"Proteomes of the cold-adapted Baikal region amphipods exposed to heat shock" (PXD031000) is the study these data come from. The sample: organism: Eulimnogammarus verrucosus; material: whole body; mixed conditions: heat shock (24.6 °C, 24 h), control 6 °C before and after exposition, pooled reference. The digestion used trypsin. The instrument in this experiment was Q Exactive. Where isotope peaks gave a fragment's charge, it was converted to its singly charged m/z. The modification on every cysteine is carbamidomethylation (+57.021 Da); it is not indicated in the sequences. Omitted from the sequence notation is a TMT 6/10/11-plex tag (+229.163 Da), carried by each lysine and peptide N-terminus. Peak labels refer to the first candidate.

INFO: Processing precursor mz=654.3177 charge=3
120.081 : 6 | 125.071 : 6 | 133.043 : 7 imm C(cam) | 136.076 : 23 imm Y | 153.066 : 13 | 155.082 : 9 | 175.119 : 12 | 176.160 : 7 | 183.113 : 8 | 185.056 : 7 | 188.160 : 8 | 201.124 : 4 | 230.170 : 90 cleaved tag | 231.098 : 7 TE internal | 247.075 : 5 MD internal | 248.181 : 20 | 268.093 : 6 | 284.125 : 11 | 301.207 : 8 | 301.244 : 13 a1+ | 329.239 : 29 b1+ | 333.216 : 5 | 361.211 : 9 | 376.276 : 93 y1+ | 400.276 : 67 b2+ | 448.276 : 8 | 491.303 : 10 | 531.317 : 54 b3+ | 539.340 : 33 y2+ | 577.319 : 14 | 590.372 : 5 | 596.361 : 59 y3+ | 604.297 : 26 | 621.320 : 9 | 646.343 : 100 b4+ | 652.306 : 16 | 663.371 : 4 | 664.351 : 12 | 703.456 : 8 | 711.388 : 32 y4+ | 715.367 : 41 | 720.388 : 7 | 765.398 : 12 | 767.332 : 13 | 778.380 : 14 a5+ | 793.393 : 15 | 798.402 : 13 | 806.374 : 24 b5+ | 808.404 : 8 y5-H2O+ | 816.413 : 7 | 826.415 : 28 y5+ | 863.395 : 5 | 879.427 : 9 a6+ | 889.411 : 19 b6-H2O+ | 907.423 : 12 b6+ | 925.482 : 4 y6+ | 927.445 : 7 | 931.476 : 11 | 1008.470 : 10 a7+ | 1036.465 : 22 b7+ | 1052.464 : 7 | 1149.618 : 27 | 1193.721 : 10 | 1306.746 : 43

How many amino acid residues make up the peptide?
The peptide is 13 residues long.

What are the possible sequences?
1) VAMDCTEVDN[+0.9840]GYK [0.99]

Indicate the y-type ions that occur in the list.
y1, y2, y3, y4, y5 and y6.